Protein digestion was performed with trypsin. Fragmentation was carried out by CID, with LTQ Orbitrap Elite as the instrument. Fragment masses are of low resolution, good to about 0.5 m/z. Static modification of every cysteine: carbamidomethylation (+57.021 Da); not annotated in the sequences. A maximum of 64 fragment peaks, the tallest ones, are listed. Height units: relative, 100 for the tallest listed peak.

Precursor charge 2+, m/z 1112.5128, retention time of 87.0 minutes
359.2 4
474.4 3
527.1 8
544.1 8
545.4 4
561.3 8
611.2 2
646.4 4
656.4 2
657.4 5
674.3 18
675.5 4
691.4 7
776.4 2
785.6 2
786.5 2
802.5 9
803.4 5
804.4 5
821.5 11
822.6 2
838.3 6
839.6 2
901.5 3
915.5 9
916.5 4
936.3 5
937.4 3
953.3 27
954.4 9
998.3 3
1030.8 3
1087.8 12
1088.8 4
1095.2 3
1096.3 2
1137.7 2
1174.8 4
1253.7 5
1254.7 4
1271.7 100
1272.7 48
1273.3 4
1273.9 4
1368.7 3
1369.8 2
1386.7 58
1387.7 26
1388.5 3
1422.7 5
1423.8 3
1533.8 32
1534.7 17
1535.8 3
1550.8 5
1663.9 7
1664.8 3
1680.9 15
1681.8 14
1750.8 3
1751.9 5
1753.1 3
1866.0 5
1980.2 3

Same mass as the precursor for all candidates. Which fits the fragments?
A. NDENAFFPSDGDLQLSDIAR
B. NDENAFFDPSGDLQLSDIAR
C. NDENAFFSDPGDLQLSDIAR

Best fit: B
Matching the b and y ions to the spectrum gives 22 for A, 25 for B and 22 for C.

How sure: confident
Peak labels: 474.4 -> y4 | 527.1 -> b5-NH3 | 544.1 -> b5 | 561.3 -> y5 | 656.4 -> y6-H2O | 657.4 -> y6-NH3 | 674.3 -> y6 or b6-NH3 | 691.4 -> b6 | 802.5 -> y7 | 803.4 -> y7 13C | 821.5 -> b7-NH3 | 822.6 -> b7-NH3 13C | 838.3 -> b7 | 915.5 -> y8 | 916.5 -> y8 13C | 936.3 -> b8-NH3 | 937.4 -> b8-NH3 13C | 953.3 -> b8 | 954.4 -> b8 13C | 1030.8 -> y9 | 1087.8 -> y10 | 1088.8 -> y10 13C | 1137.7 -> b10 | 1253.7 -> y12-H2O | 1271.7 -> y12 | 1272.7 -> y12 13C | 1368.7 -> y13-H2O | 1386.7 -> y13 | 1387.7 -> y13 13C | 1422.7 -> b13 | 1423.8 -> b13 13C | 1533.8 -> y14 | 1534.7 -> y14 13C | 1550.8 -> b14 | 1680.9 -> y15 | 1681.8 -> y15 13C | 1750.8 -> b16 | 1751.9 -> y16